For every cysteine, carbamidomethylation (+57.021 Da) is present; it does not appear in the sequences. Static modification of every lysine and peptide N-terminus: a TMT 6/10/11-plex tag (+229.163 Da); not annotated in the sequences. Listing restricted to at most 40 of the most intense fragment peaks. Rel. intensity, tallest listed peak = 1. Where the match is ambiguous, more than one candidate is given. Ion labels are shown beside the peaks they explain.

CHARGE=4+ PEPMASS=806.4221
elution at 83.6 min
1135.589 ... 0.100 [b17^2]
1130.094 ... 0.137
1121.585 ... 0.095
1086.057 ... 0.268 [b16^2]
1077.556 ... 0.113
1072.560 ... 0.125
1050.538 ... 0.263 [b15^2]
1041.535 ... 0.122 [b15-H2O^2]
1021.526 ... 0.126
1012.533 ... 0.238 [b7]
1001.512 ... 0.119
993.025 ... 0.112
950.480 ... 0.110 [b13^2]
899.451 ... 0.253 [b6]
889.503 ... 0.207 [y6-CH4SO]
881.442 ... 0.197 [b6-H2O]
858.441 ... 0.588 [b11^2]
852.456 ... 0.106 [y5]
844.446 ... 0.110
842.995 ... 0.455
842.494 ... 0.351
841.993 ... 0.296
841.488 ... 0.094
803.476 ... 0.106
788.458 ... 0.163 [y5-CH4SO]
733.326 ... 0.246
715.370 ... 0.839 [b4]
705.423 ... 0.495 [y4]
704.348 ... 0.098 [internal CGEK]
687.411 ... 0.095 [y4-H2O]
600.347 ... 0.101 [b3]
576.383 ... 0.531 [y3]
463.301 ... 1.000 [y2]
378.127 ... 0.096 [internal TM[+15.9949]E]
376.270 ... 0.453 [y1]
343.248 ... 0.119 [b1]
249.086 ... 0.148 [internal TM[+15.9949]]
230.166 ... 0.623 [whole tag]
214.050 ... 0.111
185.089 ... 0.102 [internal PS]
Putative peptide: IQEDPSLCGEKPSISAVTM[+15.9949]ELSK, very strong, 99%
Mods: oxidation on M19
Mass error: -16.7 ppm
Intensity explained: 74%
Bonds covered: 15 of 22
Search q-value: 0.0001
From protein: COMM domain-containing protein 9 (Commd9, Q8K2Q0)
Organism: Mus musculus
Observed mass: 3221.659 Da
Order taken from the database: Q2-E3, P5-S6, C8-K11, P12-S13, I14-S15

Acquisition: The biological material was derived from Mus musculus. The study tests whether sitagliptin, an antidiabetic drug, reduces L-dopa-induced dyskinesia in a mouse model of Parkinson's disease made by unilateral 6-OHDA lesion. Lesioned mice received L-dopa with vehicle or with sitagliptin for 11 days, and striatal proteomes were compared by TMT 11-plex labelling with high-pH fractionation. The sample: run type: fraction series; material: striatum; mixed conditions: vehicle + L-dopa and sitagliptin + L-dopa; fraction: fraction 01. Peptides were generated by digestion with trypsin. Tandem mass spectra were obtained on Orbitrap Exploris 240 by means of HCD fragmentation.